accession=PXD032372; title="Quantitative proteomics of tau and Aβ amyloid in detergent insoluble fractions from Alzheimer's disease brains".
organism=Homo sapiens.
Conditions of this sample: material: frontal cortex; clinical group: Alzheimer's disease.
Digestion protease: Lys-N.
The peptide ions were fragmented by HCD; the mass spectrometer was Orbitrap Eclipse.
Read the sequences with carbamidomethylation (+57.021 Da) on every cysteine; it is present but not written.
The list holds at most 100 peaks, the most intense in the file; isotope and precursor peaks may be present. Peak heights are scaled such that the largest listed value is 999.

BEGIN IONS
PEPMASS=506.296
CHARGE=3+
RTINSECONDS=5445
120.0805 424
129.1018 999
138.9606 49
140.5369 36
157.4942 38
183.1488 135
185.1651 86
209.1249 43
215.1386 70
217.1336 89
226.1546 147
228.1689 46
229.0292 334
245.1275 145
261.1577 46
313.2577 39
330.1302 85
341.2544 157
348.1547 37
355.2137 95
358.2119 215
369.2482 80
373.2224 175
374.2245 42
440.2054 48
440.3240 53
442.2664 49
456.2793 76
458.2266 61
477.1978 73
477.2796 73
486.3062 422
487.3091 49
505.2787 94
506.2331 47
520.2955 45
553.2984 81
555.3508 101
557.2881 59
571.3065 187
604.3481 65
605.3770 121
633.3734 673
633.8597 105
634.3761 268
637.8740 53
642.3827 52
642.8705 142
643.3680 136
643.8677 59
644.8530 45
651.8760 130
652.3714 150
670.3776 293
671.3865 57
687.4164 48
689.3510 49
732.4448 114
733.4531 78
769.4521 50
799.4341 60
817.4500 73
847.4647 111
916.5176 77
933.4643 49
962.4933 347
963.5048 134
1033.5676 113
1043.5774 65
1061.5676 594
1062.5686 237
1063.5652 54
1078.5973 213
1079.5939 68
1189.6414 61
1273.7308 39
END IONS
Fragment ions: y2 215.1386, b2 226.1546, b3 373.2224, b4 486.3062, b5 633.3734, b6 732.4448, b7 847.4647, b8 962.4933, b9 1061.5676, b11++ 651.8760, y11-H2O 1273.7308, b2-NH3 209.1249, b3-H2O 355.2137, b6-NH3++ 358.2119, b11-H2O++ 642.8705, a5 605.3770, a9 1033.5676, internal PF-CO 217.1336, internal VK 228.1689, internal PF 245.1275, internal FI 261.1577, internal VDD 330.1302, internal VKL 341.2544, internal VKLV 440.3240, internal DVKL 456.2793, internal DDVK 458.2266, internal FVDD 477.1978, internal PFIF 505.2787, internal PFIFV 604.3481, imm. F 120.0805, b3 iso1 374.2245, b4 iso1 487.3091, b5 iso1 634.3761, b11-H2O++ iso1 643.3680, b11-H2O++ iso2 643.8677, b6 iso1 733.4531, b8 iso1 963.5048, b9 iso1 1062.5686, b9 iso2 1063.5652
Hits:
1. KPFIFVDDVKLVP (prob. 99%)
PTMs: none
Cleavages seen: 9 of 12
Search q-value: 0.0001
Protein: Secernin-1 (SCRN1, Q12765)
Location: 306-318
Species: Homo sapiens
Neutral mass: 1515.866 Da